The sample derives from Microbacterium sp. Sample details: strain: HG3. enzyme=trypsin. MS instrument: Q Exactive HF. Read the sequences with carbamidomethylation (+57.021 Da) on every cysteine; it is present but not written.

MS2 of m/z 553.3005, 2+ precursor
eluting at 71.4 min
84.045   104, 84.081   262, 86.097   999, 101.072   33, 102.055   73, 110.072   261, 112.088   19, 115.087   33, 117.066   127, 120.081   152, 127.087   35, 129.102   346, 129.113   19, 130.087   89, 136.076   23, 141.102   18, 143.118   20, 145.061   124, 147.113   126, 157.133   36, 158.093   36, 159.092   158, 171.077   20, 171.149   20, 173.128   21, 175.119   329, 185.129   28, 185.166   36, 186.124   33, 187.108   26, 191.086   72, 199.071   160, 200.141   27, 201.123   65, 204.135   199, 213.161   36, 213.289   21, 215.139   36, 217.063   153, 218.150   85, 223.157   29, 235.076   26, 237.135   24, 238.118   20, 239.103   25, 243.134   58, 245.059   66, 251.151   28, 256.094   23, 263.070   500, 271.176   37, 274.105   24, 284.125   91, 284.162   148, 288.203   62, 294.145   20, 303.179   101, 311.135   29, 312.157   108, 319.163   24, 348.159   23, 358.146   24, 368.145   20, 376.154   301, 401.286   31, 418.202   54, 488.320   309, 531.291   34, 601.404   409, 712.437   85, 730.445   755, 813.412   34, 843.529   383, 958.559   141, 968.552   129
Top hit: M[+15.9949]DIELSLLR (firm)
Mods: oxidation on M1; Theoretical neutral mass: 1104.5849 Da; Explained intensity: 60%; Observed mass: 1104.586 Da
Fragment matches:
imm. L/I: 86.097
y6: 730.445
b2: 263.070
y5: 601.404
y7: 843.529
y1: 175.119
y4: 488.320
b3: 376.154
b2-CH4SO: 199.071
y8: 958.559
b3-CH4SO: 312.157
imm. E-H2O: 84.045
y6-H2O: 712.437
imm. E: 102.055
b2-H2O: 245.059
internal LS: 201.123
y2: 288.203
internal IE: 243.134
y2-NH3: 271.176
y1-NH3: 158.093
internal IE-CO: 215.139
y3: 401.286
a2: 235.076
b3-H2O: 358.146
a3: 348.159
internal LS-CO: 173.128
imm. R: 129.113
imm. R-NH3: 112.088